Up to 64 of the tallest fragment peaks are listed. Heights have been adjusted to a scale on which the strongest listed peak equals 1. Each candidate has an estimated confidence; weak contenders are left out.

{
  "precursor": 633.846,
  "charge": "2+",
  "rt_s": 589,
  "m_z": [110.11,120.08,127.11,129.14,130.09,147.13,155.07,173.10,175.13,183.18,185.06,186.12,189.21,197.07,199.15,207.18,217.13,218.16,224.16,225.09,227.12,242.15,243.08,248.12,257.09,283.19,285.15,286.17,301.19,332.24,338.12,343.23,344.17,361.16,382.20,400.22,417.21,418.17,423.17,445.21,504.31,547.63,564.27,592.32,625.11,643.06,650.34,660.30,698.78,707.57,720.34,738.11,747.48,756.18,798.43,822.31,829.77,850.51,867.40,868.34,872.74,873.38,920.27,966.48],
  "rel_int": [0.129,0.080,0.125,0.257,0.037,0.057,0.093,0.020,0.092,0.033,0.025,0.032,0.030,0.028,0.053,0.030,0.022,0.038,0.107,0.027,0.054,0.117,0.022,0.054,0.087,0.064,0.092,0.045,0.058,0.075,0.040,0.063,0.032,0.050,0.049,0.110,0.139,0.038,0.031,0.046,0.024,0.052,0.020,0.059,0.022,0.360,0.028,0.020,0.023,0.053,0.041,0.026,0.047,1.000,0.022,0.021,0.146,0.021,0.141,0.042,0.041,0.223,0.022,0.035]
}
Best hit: DGKVFQFLNAK, probability 0.99
Modifications: none
Molecular formula: C59H91N15O16
Theoretical neutral mass: 1265.6768 Da
Matched intensity: 25%
Backbone bonds with an ion: 9 of 10
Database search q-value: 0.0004
Neutral mass: 1265.677 Da
Stretches of unproven order: D1-G2
Annotated peaks:
y1+ 147.13
y2+ 218.16
y3+ 332.24
y4+ 445.21
y5+ 592.32
y6+ 720.34
y7+ 867.40
y8+ 966.48
b2+ 173.10
b3+ 301.19
b4+ 400.22
y1-H2O+ 129.14
y7-NH3+ 850.51
b2-H2O+ 155.07
b3-H2O+ 283.19
b4-H2O+ 382.20
F immonium 120.08
y7+ M+1 868.34

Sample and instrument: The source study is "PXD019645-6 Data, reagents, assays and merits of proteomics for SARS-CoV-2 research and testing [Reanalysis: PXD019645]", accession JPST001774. Digestion was done with trypsin. Note that the instrument was Orbitrap Fusion Lumos. Fragment m/z values are accurate only to about 0.5.